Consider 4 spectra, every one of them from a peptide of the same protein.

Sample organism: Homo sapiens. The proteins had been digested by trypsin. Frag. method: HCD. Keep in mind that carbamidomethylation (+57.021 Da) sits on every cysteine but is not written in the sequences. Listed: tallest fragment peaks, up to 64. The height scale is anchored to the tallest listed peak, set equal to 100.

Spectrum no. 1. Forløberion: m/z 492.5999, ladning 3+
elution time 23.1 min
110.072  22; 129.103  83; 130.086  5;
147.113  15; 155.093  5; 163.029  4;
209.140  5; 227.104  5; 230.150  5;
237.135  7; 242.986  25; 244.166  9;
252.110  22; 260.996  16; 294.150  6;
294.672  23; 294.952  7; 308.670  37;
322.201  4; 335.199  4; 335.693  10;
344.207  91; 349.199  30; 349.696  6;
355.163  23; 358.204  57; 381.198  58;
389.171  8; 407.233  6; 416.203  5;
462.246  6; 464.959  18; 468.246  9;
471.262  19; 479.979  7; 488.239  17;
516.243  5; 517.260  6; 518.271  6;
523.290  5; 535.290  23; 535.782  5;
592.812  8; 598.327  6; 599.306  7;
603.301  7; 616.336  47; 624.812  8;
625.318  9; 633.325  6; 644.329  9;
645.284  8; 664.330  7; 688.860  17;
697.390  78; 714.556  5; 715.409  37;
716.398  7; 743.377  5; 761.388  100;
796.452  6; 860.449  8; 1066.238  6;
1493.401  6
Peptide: VKNHHVPEQLM(ox)K (0.99)
Ion assignments:
mz,ion
110.07,immonium H
129.10,y1-H2O
130.09,y1-NH3
147.11,y1
209.14,internal HV-CO
227.10,internal PE
230.15,y2-CH4SO
237.14,internal HV
252.11,internal NH
294.15,y2
308.67,b5^2
349.20,b6-H2O^2
349.70,b6-NH3^2
355.16,internal PEQ
358.20,b6^2
381.20,y6^2
389.17,internal NHH
407.23,y3
462.25,b4-NH3
468.25,internal PEQL
488.24,internal NHHV
518.27,y4-NH3
535.29,y4
592.81,y10-CH4SO^2
598.33,b5-H2O
599.31,b5-NH3
616.34,b5
624.81,y10^2
625.32,y10^2 isotope
664.33,y5
688.86,y11^2
697.39,b6-H2O
715.41,b6
743.38,y6-H2O
761.39,y6
860.45,y7

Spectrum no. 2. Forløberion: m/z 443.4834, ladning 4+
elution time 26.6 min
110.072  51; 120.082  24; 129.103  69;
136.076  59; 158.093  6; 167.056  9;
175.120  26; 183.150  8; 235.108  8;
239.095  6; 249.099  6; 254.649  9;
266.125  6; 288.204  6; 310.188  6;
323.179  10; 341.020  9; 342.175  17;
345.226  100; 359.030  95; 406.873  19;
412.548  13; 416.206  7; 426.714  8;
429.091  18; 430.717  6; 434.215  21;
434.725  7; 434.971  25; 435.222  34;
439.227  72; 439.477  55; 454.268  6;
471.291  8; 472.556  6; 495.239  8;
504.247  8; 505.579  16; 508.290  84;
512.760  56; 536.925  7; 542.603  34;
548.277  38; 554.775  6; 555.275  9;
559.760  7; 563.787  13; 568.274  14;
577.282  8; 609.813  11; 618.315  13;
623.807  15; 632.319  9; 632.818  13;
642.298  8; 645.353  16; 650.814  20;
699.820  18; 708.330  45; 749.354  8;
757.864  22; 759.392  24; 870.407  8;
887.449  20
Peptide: KKVDFEHQNHYGIR (0.99)
Ion assignments:
mz,ion
110.07,immonium H
120.08,immonium F
129.10,b2^2
136.08,immonium Y
158.09,y1-NH3
175.12,y1
254.65,y4^2
266.13,internal HQ
288.20,y2
323.18,y5^2
342.18,y8^3
345.23,y3
434.22,y10^3
439.23,parent-NH3^4
439.48,parent-NH3^4 isotope
454.27,b4-NH3
471.29,b4
472.56,y11^3
495.24,b12^3
504.25,y8-NH3^2
505.58,y12^3
508.29,y4
512.76,y8^2
548.28,y13^3
555.28,b9-NH3^2
563.79,b9^2
568.27,y9-H2O^2
577.28,y9^2
623.81,b10-NH3^2
632.32,b10^2
632.82,b10^2 isotope
642.30,y10-NH3^2
645.35,y5
650.81,y10^2
699.82,y11-NH3^2
708.33,y11^2
749.35,y12-NH3^2
757.86,y12^2
759.39,y6
887.45,y7

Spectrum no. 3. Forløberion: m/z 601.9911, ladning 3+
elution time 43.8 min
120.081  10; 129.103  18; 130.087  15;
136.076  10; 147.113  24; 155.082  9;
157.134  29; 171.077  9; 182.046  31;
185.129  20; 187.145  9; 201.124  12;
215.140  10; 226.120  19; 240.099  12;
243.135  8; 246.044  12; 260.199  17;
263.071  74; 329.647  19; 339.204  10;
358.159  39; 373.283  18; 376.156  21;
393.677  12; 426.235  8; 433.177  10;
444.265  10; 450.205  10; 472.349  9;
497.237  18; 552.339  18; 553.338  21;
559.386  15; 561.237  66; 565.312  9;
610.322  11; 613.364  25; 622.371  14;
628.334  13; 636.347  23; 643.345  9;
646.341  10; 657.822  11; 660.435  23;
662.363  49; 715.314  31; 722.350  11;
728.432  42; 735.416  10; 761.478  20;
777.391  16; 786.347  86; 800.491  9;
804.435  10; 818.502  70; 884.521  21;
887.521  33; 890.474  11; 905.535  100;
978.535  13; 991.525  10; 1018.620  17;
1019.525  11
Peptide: DM(ox)IGQPGALSGTTSVLIK (0.99)
Ion assignments:
mz,ion
129.10,y1-H2O
130.09,y1-NH3
147.11,y1
155.08,internal PG
157.13,internal AL-CO
185.13,internal AL
187.15,y3^2
201.12,internal LS
226.12,internal QP
260.20,y2
263.07,b2
339.20,internal PGAL
373.28,y3
376.16,b3
426.24,internal PGALS
433.18,b4
444.27,y9-H2O^2
472.35,y4
497.24,b5-CH4SO
559.39,y5
561.24,b5
613.36,y13-H2O^2
622.37,y13^2
660.44,y6
715.31,b7
722.35,b8-CH4SO
761.48,y7
786.35,b8
800.49,y8-H2O
818.50,y8
887.52,y9-H2O
905.54,y9
1018.62,y10

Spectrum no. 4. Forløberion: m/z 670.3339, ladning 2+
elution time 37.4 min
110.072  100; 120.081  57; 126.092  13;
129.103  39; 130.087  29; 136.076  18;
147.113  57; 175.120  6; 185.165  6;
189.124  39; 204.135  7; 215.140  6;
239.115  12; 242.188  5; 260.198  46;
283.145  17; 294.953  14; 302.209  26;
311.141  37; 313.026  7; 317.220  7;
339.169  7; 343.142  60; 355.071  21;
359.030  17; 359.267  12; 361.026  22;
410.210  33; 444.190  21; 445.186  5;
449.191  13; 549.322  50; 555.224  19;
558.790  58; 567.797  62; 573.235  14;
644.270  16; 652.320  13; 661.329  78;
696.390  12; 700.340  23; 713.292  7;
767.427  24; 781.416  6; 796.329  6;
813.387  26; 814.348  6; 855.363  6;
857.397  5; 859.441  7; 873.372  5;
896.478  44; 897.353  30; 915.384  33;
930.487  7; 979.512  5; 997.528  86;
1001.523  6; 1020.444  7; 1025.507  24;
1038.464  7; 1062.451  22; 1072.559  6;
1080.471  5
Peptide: (ac)-YHTEASTTFIK (0.99)
Ion assignments:
mz,ion
110.07,immonium H
120.08,immonium F
129.10,y1-H2O
130.09,y1-NH3
136.08,immonium Y
147.11,y1
239.12,internal HT
242.19,y2-H2O
260.20,y2
343.14,b2
444.19,b3
555.22,b4-H2O
558.79,y10-H2O^2
567.80,y10^2
573.24,b4
644.27,b5
661.33,parent-H2O^2
696.39,y6
713.29,b6-H2O
767.43,y7
814.35,b7-H2O
896.48,y8
915.38,b8-H2O
979.51,y9-H2O
997.53,y9
1062.45,b9-H2O
1080.47,b9

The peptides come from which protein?
Cadherin-19 (CDH19, Q9H159).

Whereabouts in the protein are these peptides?
DMIGQPGALSGTTSVLIK (228-245), KKVDFEHQNHYGIR (320-333), VKNHHVPEQLMK (336-347), YHTEASTTFIK (348-358).

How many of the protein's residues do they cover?
Coverage 7% (55/772 residues).